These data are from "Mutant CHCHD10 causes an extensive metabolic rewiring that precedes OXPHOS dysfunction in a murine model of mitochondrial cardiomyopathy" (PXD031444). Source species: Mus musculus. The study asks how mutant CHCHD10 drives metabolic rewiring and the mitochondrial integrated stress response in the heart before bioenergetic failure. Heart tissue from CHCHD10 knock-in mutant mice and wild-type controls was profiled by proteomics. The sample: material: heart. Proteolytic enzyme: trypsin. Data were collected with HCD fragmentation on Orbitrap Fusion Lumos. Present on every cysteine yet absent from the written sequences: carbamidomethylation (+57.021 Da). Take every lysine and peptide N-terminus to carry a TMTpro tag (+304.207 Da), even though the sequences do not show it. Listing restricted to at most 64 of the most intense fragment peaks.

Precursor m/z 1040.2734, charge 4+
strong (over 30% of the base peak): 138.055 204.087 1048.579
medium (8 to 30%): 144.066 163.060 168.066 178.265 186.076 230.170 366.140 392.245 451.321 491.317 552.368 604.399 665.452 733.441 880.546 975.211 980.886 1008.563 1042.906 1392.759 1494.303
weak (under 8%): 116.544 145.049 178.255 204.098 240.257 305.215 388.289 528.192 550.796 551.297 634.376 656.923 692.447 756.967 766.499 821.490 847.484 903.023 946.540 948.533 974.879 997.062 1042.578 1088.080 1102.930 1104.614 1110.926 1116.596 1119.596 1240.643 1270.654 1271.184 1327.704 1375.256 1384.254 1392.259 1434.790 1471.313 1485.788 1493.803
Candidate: SVLEN[Glycan:HexNAc2Hex5]TTSYEEAKNTLTK selected as M+1, probability 0.90
Formula: C156[13C]21H293N27[15N]6O78 | Share of listed intensity explained: 72% | Cleavages seen: 17 of 17 | Precursor neutral mass: 4157.064 Da (M+1 peak) | Residues whose order the peaks leave open: none
Labelled peaks: {"y1 +K": 451.321, "y2 +T": 552.368, "y3 +L": 665.452, "y4 +T": 766.499, "y5 +N": 880.546, "y6++ +K": 656.923, "y7++ +A": 692.447, "y8++ +E": 756.967, "y9++ +E": 821.490, "y10++ +Y": 903.023, "y11++ +S": 946.540, "y12++ +T": 997.062, "y14++ +NT": 1104.614, "b1 +S": 392.245, "b2 +V": 491.317, "b3 +L": 604.399, "b4 +E": 733.441, "b5 +N": 847.484, "b6 +T": 948.533, "b14++": 1088.080, "b8-NH3": 1119.596, "HexNAc fragment": 138.055, "HexNAc fragment": 144.066, "HexNAc-2H2O": 168.066, "HexNAc-H2O": 186.076, "HexNAc": 204.087, "HexHexNAc": 366.140, "Hex2HexNAc": 528.192, "Y0+++": 980.886, "Y1+++": 1048.579, "tag ion": 305.215}